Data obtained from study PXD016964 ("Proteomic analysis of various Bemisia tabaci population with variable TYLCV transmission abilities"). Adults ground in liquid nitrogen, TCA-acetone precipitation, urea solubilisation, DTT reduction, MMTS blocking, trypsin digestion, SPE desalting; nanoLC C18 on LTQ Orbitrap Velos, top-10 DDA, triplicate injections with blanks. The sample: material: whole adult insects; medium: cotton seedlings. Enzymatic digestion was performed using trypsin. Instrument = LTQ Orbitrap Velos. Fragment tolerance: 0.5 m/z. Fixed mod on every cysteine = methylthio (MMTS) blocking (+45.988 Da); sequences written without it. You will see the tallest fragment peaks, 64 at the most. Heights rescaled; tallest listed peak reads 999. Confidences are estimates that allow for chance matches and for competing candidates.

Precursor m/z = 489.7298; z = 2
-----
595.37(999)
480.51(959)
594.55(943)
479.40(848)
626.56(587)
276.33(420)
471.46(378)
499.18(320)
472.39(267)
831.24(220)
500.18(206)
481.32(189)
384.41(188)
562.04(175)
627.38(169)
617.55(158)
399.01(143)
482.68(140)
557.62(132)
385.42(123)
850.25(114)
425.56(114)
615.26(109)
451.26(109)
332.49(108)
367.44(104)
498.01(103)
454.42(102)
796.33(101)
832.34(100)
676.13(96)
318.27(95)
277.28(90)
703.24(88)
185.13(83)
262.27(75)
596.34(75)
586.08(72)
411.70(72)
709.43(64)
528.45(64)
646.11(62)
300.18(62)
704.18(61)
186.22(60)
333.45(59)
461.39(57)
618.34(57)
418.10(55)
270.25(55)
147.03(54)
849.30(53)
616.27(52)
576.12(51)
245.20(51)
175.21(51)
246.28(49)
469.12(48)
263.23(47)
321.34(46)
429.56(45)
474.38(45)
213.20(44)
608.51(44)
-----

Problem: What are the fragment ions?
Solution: 332.49 y3 +GKK, 479.40 y4 +F, 594.55 y5 +D, 709.43 y6 +D, 796.33 y7 +S, 399.01 y7^2, 270.25 b3 +[-17.0265]-QAS, 367.44 b4-18, 480.51 prec-18^2

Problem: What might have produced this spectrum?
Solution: [-17.0265]-QASDDFGKK (prob. 0.99)